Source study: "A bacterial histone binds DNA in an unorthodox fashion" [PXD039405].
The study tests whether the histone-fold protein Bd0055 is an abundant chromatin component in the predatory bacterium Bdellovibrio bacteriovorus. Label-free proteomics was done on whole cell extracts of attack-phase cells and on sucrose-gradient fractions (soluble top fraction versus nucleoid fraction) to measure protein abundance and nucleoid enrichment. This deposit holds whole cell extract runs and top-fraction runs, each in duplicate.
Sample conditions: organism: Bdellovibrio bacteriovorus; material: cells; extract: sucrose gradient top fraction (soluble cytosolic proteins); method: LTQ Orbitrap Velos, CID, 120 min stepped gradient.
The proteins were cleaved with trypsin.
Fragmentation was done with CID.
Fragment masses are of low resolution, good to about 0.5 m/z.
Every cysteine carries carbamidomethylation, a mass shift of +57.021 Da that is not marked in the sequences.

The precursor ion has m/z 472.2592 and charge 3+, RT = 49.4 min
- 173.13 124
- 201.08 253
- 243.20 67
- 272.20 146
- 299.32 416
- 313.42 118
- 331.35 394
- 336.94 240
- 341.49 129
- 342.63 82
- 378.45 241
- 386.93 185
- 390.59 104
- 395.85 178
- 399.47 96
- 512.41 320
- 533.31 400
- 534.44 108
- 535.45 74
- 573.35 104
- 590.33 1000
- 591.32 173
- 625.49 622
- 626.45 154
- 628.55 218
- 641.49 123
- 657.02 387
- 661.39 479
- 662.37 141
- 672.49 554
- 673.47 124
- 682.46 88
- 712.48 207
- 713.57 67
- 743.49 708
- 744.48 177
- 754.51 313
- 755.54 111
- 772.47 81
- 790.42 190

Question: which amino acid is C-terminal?
That is lysine (K).

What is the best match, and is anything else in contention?
- LRELIEAGNSNAK - near certain

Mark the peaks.
b_5^2 313.42
y_7^2 331.35
y_8-H2O^2 386.93
y_8^2 395.85
b_4 512.41
y_5 533.31
y_5 isotope 534.44
y_11^2 or y_6-NH3 573.35
y_6 590.33
y_6 isotope 591.32
b_5 625.49
b_5 isotope 626.45
y_7 661.39
y_7 isotope 662.37
b_6 754.51
b_6 isotope 755.54
y_8 790.42

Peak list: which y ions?
y5, y6, y7 and y8.